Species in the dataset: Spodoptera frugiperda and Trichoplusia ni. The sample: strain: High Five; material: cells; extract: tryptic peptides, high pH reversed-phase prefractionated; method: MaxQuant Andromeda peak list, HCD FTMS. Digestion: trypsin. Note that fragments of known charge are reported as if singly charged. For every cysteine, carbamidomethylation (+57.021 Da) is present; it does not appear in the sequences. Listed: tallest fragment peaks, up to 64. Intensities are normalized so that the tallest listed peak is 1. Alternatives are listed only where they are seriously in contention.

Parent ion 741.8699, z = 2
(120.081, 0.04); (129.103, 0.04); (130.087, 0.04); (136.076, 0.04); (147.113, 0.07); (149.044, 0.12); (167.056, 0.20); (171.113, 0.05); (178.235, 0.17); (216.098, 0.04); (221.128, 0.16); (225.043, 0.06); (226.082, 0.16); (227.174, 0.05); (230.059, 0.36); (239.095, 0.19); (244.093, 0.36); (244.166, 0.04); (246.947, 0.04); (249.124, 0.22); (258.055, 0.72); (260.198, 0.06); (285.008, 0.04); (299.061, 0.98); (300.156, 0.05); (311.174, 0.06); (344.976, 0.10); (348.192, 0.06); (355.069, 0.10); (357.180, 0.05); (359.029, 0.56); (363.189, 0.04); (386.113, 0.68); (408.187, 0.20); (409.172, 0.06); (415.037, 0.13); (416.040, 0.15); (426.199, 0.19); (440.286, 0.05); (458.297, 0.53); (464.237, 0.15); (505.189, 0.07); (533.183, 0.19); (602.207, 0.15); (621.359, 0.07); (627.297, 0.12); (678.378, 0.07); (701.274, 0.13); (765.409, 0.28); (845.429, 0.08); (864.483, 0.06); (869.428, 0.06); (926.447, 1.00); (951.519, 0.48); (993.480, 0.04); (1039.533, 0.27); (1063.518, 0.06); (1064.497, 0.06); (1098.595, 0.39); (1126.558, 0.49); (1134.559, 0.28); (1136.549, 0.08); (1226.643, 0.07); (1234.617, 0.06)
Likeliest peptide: ENLSIGEIYTSEK
Estimated probability: 0.99
Formula: C64H103N15O25; Bond coverage: 9 of 12; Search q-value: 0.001; Species: Trichoplusia ni; Peptide ends: one end was not made by the enzyme; Residues whose order the peaks leave open: E1-N2, E7-I8, S11-E12
Peak annotations: [(129.103, "y(1)-H2O"), (130.087, "y(1)-NH3"), (136.076, "imm. Y"), (147.113, "y(1)"), (216.098, "a(2)"), (226.082, "b(2)-H2O"), (244.093, "b(2)"), (300.156, "IGE internal"), (357.180, "b(3)"), (363.189, "y(3)"), (426.199, "b(4)-H2O"), (464.237, "y(4)"), (627.297, "y(5)"), (869.428, "y(7)"), (926.447, "y(8)"), (1039.533, "y(9)"), (1126.558, "y(10)")]